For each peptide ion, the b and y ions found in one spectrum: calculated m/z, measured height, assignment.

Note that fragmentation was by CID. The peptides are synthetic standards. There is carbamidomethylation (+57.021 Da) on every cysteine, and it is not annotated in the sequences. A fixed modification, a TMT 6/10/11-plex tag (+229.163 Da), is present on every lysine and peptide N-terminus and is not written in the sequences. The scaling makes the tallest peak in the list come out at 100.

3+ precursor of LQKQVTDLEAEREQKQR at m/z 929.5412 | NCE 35
343.254 2 b1
394.751 1 y4(2+)
459.272 2 y5(2+)
471.313 2 b2
478.818 1 b4(2+)
528.352 4 b5(2+)
537.323 16 y6(2+)
578.876 1 b6(2+)
601.844 1 y7(2+)
636.390 10 b7(2+)
637.362 25 y8(2+)
660.435 2 y3
692.932 2 b8(2+)
757.453 7 b9(2+)
758.426 100 y10(2+)
788.494 10 y4
792.972 2 b10(2+)
815.939 5 y11(2+)
828.571 8 b3
857.493 7 b11(2+)
866.463 9 y12(2+)
915.997 7 y13(2+)
917.537 2 y5
935.544 2 b12(2+)
956.629 4 b4
980.026 1 y14(2+)
1000.065 8 b13(2+)
1055.698 3 b5
1064.094 1 b14(2+)
1073.638 2 y6
1156.745 2 b6
1158.655 5 y15(2+)
1222.685 7 y16(2+)
1242.723 3 b15(2+)
1271.772 54 b7
1273.717 6 y8
1306.752 20 b16(2+)
1384.856 1 b8
1513.899 7 b9
1515.844 6 y10
1584.936 1 b10
1713.979 4 b11

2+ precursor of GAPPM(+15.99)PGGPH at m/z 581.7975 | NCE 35
253.130 14 y2
287.192 7 b1
310.151 10 y3
358.229 12 b2
367.172 5 y4
438.705 1 y9(2+)
455.282 25 b3
464.225 100 y5
552.334 7 b4
611.261 1 y6
699.370 81 b5
708.313 9 y7
796.422 1 b6
805.366 7 y8
853.444 12 b7
876.403 5 y9
910.465 37 b8
1007.518 4 b9

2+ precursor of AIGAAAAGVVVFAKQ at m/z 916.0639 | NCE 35
301.207 5 b1
414.291 8 b2
471.313 9 b3
504.334 12 y2
542.350 16 b4
574.355 1 y9(2+)
575.371 7 y3
613.387 23 b5
680.911 1 y12(2+)
684.424 25 b6
709.422 1 y13(2+)
722.440 16 y4
755.461 25 b7
812.483 23 b8
821.508 13 y5
843.029 100 b14(2+)
920.577 4 y6
1010.620 14 b10
1019.645 6 y7
1076.667 25 y8
1109.688 10 b11
1147.704 20 y9
1218.741 16 y10
1256.756 5 b12
1289.778 10 y11
1327.794 16 b13
1360.815 3 y12
1417.836 11 y13
1530.921 6 y14

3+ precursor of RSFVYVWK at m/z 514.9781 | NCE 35
193.639 3 b1(2+)
237.155 4 b2(2+)
281.681 3 y2(2+)
310.690 4 b3(2+)
331.215 3 y3(2+)
360.224 10 b4(2+)
376.276 55 y1
386.271 5 b1
441.755 47 b5(2+)
462.281 4 y5(2+)
473.303 6 b2
491.290 54 b6(2+)
535.815 2 y6(2+)
562.355 100 y2
584.329 17 b7(2+)
620.372 1 b3
661.423 23 y3
719.440 11 b4
824.487 8 y4
882.503 15 b5
923.555 1 y5
981.572 8 b6
1070.624 2 y6

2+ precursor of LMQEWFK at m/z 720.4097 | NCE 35
343.254 62 b1
376.276 55 y1
474.295 49 b2
523.344 61 y2
602.353 60 b3
709.423 88 y3
731.396 63 b4
838.466 54 y4
917.475 50 b5
966.525 61 y5
1064.544 39 b6
1097.565 100 y6

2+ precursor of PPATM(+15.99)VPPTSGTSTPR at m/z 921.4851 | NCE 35
272.172 2 y2
327.223 1 b1
373.219 2 y3
424.276 1 b2
460.251 3 y4
495.313 8 b3
500.757 2 y10(2+)
561.299 2 y5
596.361 15 b4
618.321 7 y6
623.808 2 y12(2+)
674.332 2 y13(2+)
705.353 8 y7
743.396 19 b5
758.377 1 y15(2+)
806.400 9 y8
842.464 44 b6
903.453 32 y9
939.517 3 b7
1000.506 100 y10
1099.574 14 y11
1137.618 3 b9
1224.650 2 b10
1246.610 4 y12
1347.657 5 y13
1382.719 2 b12
1418.694 1 y14
1469.751 2 b13
1515.747 12 y15
1570.798 5 b14
1667.851 2 b15

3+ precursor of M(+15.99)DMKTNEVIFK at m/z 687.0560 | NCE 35
523.344 50 y2
636.428 75 y3
662.836 50 b7(2+)
712.370 50 b8(2+)
735.497 25 y4
768.912 50 b9(2+)
784.468 100 y9(2+)

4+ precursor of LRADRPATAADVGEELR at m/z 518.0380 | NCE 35
175.119 2 y1
288.203 16 y2
343.254 5 b1
370.891 2 b8(3+)
394.570 3 b9(3+)
409.206 2 y7(2+)
417.246 6 y3
418.249 8 b10(3+)
456.591 100 b11(3+)
480.243 2 y9(2+)
489.614 13 b12(3+)
508.621 8 b13(3+)
546.288 6 y4
551.635 15 b14(3+)
591.351 2 b9(2+)
594.650 32 b15(3+)
603.310 27 y5
626.870 3 b10(2+)
632.344 1 b16(3+)
684.383 41 b11(2+)
685.419 6 b4
692.863 2 y13(2+)
702.378 11 y6
733.917 6 b12(2+)
762.428 9 b13(2+)
817.405 3 y7
826.950 9 b14(2+)
891.471 3 b15(2+)

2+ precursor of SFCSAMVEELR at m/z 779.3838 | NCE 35
288.203 57 y2
317.202 15 b1
417.246 25 y3
464.271 13 b2
467.737 1 y8(2+)
546.288 9 y4
624.301 20 b3
645.357 11 y5
711.333 25 b4
782.370 20 b5
847.434 16 y7
913.411 73 b6
934.466 29 y8
1012.479 52 b7
1094.497 29 y9
1141.522 59 b8
1241.565 37 y10
1270.565 100 b9
1383.649 21 b10

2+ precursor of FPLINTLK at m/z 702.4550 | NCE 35
352.729 1 y4(2+)
376.276 17 y1
377.239 56 b1
474.291 4 b2
489.360 15 y2
514.339 12 y7(2+)
587.375 16 b3
590.407 6 y3
817.534 12 y5
915.550 7 b6
930.619 4 y6
1027.671 100 y7
1028.634 79 b7

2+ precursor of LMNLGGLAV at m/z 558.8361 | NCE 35
189.123 23 y2
343.254 8 b1
815.465 38 b6
928.549 100 b7

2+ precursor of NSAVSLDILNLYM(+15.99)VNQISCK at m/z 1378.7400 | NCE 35
431.245 5 b2
502.282 15 b3
536.306 8 y2
601.351 25 b4
623.338 28 y3
688.383 14 b5
736.422 14 y4
801.467 15 b6
864.481 10 y5
916.494 100 b7
920.997 2 y13(2+)
978.524 36 y6
1029.578 47 b8
1035.052 2 y15(2+)
1077.592 21 y7
1078.568 9 y16(2+)
1128.103 2 y17(2+)
1142.662 42 b9
1163.621 2 y18(2+)
1207.137 4 y19(2+)
1224.628 15 y8
1256.705 36 b10
1387.691 5 y9
1500.775 10 y10
1532.852 28 b12
1614.818 21 y11
1679.888 7 b13
1727.902 17 y12
1778.956 12 b14
1840.986 17 y13
1892.999 9 b15
1956.013 10 y14